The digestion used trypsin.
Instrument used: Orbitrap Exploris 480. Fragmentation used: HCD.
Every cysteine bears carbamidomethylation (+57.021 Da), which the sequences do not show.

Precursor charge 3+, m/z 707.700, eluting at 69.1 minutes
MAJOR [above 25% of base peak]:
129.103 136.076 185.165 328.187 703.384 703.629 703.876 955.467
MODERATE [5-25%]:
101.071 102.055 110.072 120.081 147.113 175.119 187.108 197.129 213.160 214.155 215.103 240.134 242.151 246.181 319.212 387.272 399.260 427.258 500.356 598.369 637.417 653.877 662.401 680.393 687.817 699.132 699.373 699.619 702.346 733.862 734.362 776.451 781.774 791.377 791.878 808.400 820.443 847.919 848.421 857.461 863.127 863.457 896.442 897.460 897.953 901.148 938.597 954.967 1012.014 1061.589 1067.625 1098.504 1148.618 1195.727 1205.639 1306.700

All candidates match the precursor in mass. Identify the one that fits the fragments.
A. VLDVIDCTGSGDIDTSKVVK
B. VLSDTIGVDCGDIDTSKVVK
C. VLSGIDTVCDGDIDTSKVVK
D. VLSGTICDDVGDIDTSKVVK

VLDVIDCTGSGDIDTSKVVK, option A. The matched b and y ions number 15 for A, 6 for B, 6 for C and 6 for D.

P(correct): 0.99
Ion assignments: 147.113 [y1]; 246.181 [y2]; 776.451 [y7]; 1061.589 [y10]; 1148.618 [y11]; 1205.639 [y12]; 1306.700 [y13]; 733.862 [y14++]; 791.377 [y15++]; 847.919 [y16++]; 897.460 [y17++]; 954.967 [y18++]; 213.160 [b2]; 328.187 [b3]; 427.258 [b4]; 129.103 [y1-H2O]; 185.165 [a2]; 399.260 [a4]; 734.362 [y14++ isotope]; 791.878 [y15++ isotope]; 848.421 [y16++ isotope]; 955.467 [y18++ isotope]